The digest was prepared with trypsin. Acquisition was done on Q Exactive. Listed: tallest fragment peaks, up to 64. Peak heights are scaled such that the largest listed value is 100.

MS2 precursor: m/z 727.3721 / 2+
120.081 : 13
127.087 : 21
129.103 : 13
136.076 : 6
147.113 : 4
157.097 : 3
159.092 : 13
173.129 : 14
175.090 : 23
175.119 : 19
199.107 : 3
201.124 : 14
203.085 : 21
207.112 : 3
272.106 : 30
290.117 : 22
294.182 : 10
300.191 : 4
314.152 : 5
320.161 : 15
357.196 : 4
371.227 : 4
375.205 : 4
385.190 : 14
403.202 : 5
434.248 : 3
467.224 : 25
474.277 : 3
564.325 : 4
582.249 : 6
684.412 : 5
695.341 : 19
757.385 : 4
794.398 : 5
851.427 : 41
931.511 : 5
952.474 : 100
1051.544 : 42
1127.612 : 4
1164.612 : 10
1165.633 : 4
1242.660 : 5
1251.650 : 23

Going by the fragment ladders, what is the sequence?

Taking the precursor at m/z 727.3721 with its charge of 2+, we get a neutral mass of 1452.730 Da.

y ladder, starting at 19.018 for water plus a proton, read from the C-terminus:
y1 175.119: +156.101 = R
y3 467.224: +292.105 = a mass that would fit E + Y
y4 582.249: +115.025 = D
y5 695.341: +113.092 = L/I
y6 794.398: +99.057 = V
y7 851.427: +57.029 = G
y8 952.474: +101.047 = T
y9 1051.544: +99.070 = V
y10 1164.612: +113.068 = L/I
y11 1251.650: +87.038 = S
Between the last y ion and the whole peptide (MH+): 202.09 = a mass that would fit A + M, or T + T

b series read N-terminus first; origin at a proton (1.007):
b2 203.085: +202.078 = a mass that would fit A + M, or D + S, or T + T
b3 290.117: +87.032 = S
b4 403.202: +113.085 = L/I

Together the steps give {202.078}SLVTGVLD{292.105}R, with each open stretch written as its mass. I and L are not distinguished.

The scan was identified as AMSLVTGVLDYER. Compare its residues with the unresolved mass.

Gap 202.078 -> AM (202.078)
Gap 292.105 -> YE (292.106)
Peptide mass: 1452.728 Da (calculated).

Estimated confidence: 0.99
Peak annotations: y1 175.12, y3 467.22, y4 582.25, y5 695.34, y6 794.40, y7 851.43, y8 952.47, y9 1051.54, y10 1164.61, y11 1251.65, b2 203.09, b3 290.12, b4 403.20, b3-H2O 272.11, b4-H2O 385.19, a2 175.09, a4 375.21, int(GV-CO) 129.10, int(GV) 157.10, int(SL-CO) 173.13, int(SL) 201.12, int(SLV) 300.19, int(LVTG) 371.23, imm. Y 136.08